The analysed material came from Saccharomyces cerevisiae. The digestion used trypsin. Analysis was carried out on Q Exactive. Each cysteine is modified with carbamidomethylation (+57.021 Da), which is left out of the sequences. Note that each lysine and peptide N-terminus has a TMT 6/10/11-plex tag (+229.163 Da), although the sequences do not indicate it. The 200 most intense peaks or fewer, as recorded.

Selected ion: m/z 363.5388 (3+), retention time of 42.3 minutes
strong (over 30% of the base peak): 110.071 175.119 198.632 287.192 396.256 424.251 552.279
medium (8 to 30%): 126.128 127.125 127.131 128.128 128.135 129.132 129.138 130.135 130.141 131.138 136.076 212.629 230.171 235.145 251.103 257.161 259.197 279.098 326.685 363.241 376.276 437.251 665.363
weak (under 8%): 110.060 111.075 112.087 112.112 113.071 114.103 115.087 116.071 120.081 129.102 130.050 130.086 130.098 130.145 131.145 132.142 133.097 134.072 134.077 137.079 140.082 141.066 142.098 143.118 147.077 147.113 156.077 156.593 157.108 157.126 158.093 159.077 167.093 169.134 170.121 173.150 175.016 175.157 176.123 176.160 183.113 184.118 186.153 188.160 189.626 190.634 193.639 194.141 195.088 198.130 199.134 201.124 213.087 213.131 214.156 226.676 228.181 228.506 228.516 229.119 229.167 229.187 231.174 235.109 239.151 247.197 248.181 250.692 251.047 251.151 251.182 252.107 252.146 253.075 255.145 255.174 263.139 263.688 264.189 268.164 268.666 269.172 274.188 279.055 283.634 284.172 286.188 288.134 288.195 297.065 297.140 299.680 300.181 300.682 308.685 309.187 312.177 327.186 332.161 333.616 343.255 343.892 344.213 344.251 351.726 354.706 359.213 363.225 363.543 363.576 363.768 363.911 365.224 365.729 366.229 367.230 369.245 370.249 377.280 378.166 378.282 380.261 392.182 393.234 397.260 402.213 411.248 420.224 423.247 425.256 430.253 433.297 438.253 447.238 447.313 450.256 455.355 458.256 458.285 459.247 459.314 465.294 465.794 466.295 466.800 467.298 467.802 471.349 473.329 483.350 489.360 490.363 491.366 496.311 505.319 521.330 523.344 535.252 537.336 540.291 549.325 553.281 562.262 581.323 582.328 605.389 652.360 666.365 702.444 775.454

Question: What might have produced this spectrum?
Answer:
#1 GHLDYVR, near certain, 99%

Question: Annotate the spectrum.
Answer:
H immonium 110.071
H immonium isotope 111.075
R-NH3 immonium 112.087
reporter 126.128
reporter 127.125
reporter 127.131
reporter 128.128
reporter 128.135
reporter 129.132
reporter 129.138
reporter 130.135
reporter 130.141
reporter 130.145
reporter 131.138
reporter 131.145
reporter isotope 132.142
Y immonium 136.076
Y immonium isotope 137.079
y1-H2O 157.108
y1-NH3 158.093
y1 175.119
y1 isotope 176.123
internal-LD-CO 201.124
b2²⁺ 212.629
b2²⁺ isotope 213.131
internal-LD 229.119
tag ion 230.171
tag ion isotope 231.174
internal-YV-CO 235.145
internal-DY-CO 251.103
internal-HL 251.151
internal-DY-CO isotope 252.107
y2-NH3 257.161
a1 259.197
internal-YV 263.139
b3²⁺ 269.172
y2 274.188
internal-DY 279.098
b1 287.192
b1 isotope 288.195
b4²⁺ 326.685
b4²⁺ isotope 327.186
precursor³⁺ 363.543
internal-DYV 378.166
internal-LDY 392.182
a2 396.256
a2 isotope 397.260
y3-NH3 420.224
b2 424.251
b2 isotope 425.256
y3 437.251
y3 isotope 438.253
y4-NH3 535.252
b3 537.336
y4 552.279
y4 isotope 553.281
b4 652.360
y5 665.363
y5 isotope 666.365